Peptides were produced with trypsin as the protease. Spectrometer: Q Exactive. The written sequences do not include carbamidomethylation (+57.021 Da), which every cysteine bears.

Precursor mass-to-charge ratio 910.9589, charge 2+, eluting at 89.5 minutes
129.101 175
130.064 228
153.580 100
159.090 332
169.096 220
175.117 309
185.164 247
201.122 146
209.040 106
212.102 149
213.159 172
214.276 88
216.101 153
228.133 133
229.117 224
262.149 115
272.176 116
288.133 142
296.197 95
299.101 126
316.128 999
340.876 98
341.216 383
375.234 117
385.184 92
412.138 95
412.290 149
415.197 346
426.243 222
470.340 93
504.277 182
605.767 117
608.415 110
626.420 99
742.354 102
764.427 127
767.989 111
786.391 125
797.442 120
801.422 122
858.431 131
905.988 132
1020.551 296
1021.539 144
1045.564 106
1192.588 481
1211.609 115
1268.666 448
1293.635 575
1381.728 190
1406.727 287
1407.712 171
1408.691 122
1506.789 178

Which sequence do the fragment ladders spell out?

Since the precursor at m/z 910.9589 has charge 2+, its neutral mass is 1819.903 Da.

y ladder, starting at 19.018 for water plus a proton, read from the C-terminus:
y1 175.117: +156.099 = R
y2 262.149: +87.032 = S
y3 375.234: +113.085 = L/I
y4 504.277: +129.043 = E
y6 764.427: +260.150 = a gap consistent with F + L/I
y8 1020.551: +256.124 = perhaps Q + Q
y10 1192.588: +172.037 = a gap consistent with D + G
y11 1293.635: +101.047 = T
y12 1406.727: +113.092 = L/I
Going from the last y ion to the whole peptide (MH+): 414.18 = a gap (residues unknown)

For the b series, read from the N-terminus and start from a proton (1.007):
b2 316.128: +315.121 = a gap consistent with E + W
b3 415.197: +99.069 = V

These singly charged ions give only part of the sequence: (315.121 Da)VLT(172.037 Da)(256.124 Da)(260.150 Da)ELSR. I and L are not distinguished.

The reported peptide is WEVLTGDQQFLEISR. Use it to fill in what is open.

Gap 315.121 -> WE (315.122)
Gap 172.037 -> GD (172.048)
Gap 256.124 -> QQ (256.117)
Gap 260.150 -> FL (260.152)
Its calculated mass is 1819.910 Da, and the precursor gives 1819.903.

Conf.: 99%
Fragment ions:
159.090 → immonium W
175.117 → y1
185.164 → int(VL-CO)
201.122 → int(IS)
213.159 → int(VL)
229.117 → int(EV)
262.149 → y2
288.133 → a2
316.128 → b2
375.234 → y3
415.197 → b3
504.277 → y4
764.427 → y6
1020.551 → y8
1192.588 → y10
1293.635 → y11
1406.727 → y12